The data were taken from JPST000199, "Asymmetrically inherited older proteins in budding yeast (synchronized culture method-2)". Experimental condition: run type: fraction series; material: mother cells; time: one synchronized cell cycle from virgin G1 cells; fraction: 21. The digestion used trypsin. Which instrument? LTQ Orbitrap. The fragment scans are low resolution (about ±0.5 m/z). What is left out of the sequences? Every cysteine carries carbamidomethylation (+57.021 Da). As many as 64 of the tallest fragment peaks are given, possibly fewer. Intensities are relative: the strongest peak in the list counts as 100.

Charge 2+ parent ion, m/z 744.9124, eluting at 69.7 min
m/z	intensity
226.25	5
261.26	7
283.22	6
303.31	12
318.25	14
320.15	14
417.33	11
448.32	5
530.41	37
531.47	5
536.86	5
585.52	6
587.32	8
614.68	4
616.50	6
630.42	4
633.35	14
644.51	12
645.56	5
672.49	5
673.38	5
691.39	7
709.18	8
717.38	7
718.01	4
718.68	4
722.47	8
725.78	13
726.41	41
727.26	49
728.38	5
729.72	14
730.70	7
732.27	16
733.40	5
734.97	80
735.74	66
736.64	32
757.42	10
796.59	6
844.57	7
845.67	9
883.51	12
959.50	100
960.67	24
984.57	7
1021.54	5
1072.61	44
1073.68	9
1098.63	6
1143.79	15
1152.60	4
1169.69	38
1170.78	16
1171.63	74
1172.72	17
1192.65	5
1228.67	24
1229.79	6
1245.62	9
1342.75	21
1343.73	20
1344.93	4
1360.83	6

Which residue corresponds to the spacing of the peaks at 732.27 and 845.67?
Taking the difference yields 113.40, in agreement with leucine or isoleucine (L/I), residue mass 113.08.

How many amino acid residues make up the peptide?
It has 13 residues.

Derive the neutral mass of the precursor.
1487.810 Da, found by subtracting 1.00728 from the m/z and multiplying the difference by 2.

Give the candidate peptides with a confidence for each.
YRPQVLSDIVGNK
Match confidence: 98%

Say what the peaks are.
b8 (959.50); b10 (1171.63); y10 (1072.61); y11 (1169.69); y5 (530.41); b8 M+1 (960.67); b11 (1228.67); b12 (1342.75); b12 M+1 (1343.73); b10 M+1 (1172.72); y11 M+1 (1170.78); y7 (732.27); y3 (318.25); b2 (320.15); b5 (644.51); y4 or b3 (417.33); b6 (757.42); y10 M+1 (1073.68); y8 (845.67); b7 (844.57); y2 (261.26); y11²⁺ (585.52); a5 (616.50); b11 M+1 (1229.79); y5 M+1 (531.47); y7 M+1 (733.40); b5 M+1 (645.56); y11-NH3 (1152.60)

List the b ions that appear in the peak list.
b2, b5, b6, b7, b8, b10, b11 and b12.